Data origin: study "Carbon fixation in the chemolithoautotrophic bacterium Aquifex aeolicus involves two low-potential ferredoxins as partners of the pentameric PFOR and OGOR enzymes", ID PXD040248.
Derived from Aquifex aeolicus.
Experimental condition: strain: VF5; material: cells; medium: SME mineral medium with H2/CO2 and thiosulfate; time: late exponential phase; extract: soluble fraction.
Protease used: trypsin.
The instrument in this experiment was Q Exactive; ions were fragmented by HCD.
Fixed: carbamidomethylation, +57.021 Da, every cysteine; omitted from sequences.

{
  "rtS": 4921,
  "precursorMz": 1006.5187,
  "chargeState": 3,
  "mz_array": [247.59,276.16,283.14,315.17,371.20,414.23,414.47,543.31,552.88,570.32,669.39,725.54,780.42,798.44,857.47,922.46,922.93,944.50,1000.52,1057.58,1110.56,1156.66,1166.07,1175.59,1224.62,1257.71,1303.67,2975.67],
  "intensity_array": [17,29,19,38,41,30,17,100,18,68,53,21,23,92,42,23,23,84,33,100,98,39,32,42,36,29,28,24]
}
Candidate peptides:
* AKDVGVVEPANYNSSTQTVISGEKPAVEK, fairly high
PTMs: none
Chemical formula: C130H213N35O47
Theoretical neutral mass: 3016.5353 Da
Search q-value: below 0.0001
Protein match: Malonyl CoA-acyl carrier protein transacylase (fabD, O67041)
Residues: 166-194
What each peak is: y2 = 276.16 | PAN internal = 283.14 | b3 = 315.17 | DVGV internal = 371.20 | b4 = 414.23 | y5 = 543.31 | b6 = 570.32 | b7 = 669.39 | b8-18 = 780.42 | b8 = 798.44 | y8 = 857.47 | b18-17^2 = 922.93 | y9 = 944.50 | p-18^3 = 1000.52 | y10 = 1057.58 | y21^2 = 1110.56 | y11 = 1156.66 | y22-18^2 = 1166.07 | y23^2 = 1224.62 | y12 = 1257.71